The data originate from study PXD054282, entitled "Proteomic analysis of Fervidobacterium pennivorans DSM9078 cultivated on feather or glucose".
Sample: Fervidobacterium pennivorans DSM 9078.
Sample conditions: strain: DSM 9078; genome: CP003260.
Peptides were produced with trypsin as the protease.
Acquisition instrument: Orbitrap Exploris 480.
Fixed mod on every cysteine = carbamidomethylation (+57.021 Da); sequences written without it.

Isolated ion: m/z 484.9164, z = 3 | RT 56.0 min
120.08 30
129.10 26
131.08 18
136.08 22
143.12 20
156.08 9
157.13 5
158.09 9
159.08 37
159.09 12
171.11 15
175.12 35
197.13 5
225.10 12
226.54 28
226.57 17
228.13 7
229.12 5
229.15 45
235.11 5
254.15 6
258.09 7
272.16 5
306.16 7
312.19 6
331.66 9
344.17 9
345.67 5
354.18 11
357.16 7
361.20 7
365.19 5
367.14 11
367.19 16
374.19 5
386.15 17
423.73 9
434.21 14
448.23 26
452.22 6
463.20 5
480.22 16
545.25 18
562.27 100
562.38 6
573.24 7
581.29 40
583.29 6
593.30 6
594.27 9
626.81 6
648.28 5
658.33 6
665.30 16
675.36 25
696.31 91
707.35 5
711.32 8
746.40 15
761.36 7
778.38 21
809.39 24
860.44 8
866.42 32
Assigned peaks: 158.09 y1-NH3, 159.09 Imm-W, 175.12 y1, 228.13 b2, 344.17 y2-NH3, 345.67 b6-NH3 2+, 354.18 b6 2+, 361.20 y2, 365.19 b3, 367.14 int NHN(deam), 448.23 y3, 452.22 a4, 463.20 b4-NH3, 480.22 b4, 545.25 y4-NH3, 562.27 y4, 593.30 b5, 658.33 y5-NH3, 675.36 y5, 707.35 b6, 746.40 y6, 761.36 b7-NH3, 778.38 b7, 860.44 y7
Potential peptides:
* INHN(deam)INALNSWR: very likely, 85%
* IN(deam)HNINALNSWR: long shot, 10%
Modifications: deamidation on N4 | Calculated mass: 1451.7270 Da | Mass error: +0.3 ppm | Share of listed intensity explained: 36% | Bond coverage: 10 of 11 | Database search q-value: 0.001 | Organism: Fervidobacterium pennivorans